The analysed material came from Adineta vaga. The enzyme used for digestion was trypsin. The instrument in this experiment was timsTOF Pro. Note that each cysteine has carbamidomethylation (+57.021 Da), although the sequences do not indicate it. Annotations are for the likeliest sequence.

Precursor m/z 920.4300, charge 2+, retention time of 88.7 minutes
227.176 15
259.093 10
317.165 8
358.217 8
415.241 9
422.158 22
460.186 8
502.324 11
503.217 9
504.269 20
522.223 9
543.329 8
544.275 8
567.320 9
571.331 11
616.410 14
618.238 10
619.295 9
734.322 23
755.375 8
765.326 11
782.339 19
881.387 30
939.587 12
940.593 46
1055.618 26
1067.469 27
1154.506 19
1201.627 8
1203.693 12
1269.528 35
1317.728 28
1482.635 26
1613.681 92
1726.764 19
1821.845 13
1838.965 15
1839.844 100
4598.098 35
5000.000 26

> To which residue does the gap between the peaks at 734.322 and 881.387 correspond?
The distance between the peaks is 147.065, which fits the residue mass of phenylalanine (F), 147.068.

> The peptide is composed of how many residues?
A total of 16 residues.

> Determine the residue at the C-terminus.
Lysine (K)

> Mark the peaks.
{"y4": 504.27, "y5 +D": 619.30, "y6 +D": 734.32, "y7 +F": 881.39, "y8 +W": 1067.47, "y9 +S": 1154.51, "y10 +D": 1269.53, "y13 +GGV": 1482.64, "y14 +M": 1613.68, "y15 +L": 1726.76, "b2 +IL": 227.18, "b3 +M": 358.22, "b4 +G": 415.24, "b6 +GV": 571.33, "b8-H2O": 755.38, "precursor": 1839.84}

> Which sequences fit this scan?
1) ILMGGVDSWFDDLDEK (secure)

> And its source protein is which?
VWFA domain-containing protein (EDS130_LOCUS17005, A0A814JU91, Adineta ricciae), residues 268 to 283 (other genes whose proteins hold it: 19).

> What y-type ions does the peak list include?
y4, y5, y6, y7, y8, y9, y10, y13, y14 and y15.

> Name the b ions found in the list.
b2, b3, b4 and b6.

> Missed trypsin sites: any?
Zero missed sites.